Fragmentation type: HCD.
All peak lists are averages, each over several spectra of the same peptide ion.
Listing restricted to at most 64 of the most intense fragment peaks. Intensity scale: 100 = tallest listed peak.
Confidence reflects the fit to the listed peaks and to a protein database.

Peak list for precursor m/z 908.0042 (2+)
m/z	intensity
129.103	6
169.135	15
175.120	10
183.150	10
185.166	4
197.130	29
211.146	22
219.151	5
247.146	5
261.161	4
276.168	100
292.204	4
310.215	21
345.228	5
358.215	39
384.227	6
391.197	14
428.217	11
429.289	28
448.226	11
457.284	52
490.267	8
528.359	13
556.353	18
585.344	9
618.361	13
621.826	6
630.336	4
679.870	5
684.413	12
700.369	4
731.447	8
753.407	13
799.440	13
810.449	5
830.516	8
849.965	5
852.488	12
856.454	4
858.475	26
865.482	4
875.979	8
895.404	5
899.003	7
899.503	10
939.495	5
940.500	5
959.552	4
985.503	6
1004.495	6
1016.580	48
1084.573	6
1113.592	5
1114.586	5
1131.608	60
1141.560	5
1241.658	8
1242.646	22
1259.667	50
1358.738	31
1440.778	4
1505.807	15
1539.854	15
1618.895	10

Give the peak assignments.
y1+ +R	175.120
y2+ +T	276.168
y3+ +D	391.197
y4+ +V	490.267
y5+ +K	618.361
y6+ +I	731.447
y7+ +V	830.516
y8+ +E	959.552
y9+ +G	1016.580
y10+ +N[+0.9840]	1131.608
y11+ +Q	1259.667
y11++	630.336
y12+ +V	1358.738
y12++	679.870
y13+ +F	1505.807
y13++	753.407
y14+ +L	1618.895
y15++ +P	858.475
b2+ +VP	197.130
b3+ +L	310.215
b4+ +F	457.284
b5+ +V	556.353
b6+ +Q	684.413
b7+ +N[+0.9840]	799.440
b8+ +G	856.454
b9+ +E	985.503
b10+ +V	1084.573
b14+	1539.854
y10-H2O+	1113.592
y10-NH3+	1114.586
y11-H2O+	1241.658
y11-NH3+	1242.646
y11-NH3++	621.826
y15-NH3++	849.965
b3-H2O+	292.204
a2+	169.135
a4+	429.289
a5+	528.359
prec-H2O++	899.003
prec-NH3++	899.503
internal PL-CO	183.150
internal PL	211.146
internal FV-CO	219.151
internal FV	247.146
internal LF	261.161
internal PLF	358.215
internal PLFVQ	585.344
internal PLFVQN[+0.9840]	700.369

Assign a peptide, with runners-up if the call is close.
1. VPLFVQN[+0.9840]GEVIKVDTR (99%)

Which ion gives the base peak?
m/z: 276.168 | Ion: y2+ | Description: the last 2 residues (TR), charge 1+

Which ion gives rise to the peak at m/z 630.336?
m/z 630.336 is due to y11++, that is, the last 11 residues (QNGEVIKVDTR), charge 2+.

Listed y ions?
y1, y2, y3, y4, y5, y6, y7, y8, y9, y10, y11, y12, y13, y14 and y15.